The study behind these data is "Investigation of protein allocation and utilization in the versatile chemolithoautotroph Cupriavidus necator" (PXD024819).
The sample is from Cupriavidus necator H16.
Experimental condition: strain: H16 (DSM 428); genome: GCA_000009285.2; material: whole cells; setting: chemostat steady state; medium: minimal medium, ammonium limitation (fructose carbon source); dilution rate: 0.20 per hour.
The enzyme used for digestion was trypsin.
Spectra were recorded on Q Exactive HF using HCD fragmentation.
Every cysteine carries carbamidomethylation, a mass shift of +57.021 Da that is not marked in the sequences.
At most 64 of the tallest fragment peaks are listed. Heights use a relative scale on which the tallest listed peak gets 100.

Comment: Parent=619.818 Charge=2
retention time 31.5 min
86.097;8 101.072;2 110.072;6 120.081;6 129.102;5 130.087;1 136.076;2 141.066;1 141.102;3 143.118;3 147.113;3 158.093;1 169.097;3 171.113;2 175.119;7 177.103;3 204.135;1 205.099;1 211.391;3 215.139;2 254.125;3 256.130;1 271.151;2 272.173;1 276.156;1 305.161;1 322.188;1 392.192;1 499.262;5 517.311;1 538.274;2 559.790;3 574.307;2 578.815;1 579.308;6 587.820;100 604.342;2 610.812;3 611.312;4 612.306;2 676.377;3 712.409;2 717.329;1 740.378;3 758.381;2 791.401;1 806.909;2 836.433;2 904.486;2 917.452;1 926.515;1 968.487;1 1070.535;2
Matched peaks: 86.10 = immonium L/I, 120.08 = immonium F, 158.09 = y1-NH3, 175.12 = y1, 254.13 = b2-NH3, 271.15 = b2, 305.16 = y2-NH3, 322.19 = y2, 392.19 = y3-NH3, 499.26 = b4, 587.82 = precursor-CH4SO++, 610.81 = precursor-H2O++, 611.31 = precursor-NH3++, 676.38 = y6-CH4SO, 717.33 = b6, 740.38 = y6, 791.40 = y7-CH4SO, 904.49 = y8-CH4SO, 917.45 = b8, 968.49 = y8
Ranking: {"NRLDAM(+15.99)ISFR": 0.99}
Modifications: oxidation on M6 | Calculated mass: 1237.6237 Da | Backbone bonds with an ion: 5 of 9 | Protein: ATP-dependent Clp protease ATP-binding subunit ClpA (clpA, Q0K794) | Neutral mass: 1237.621 Da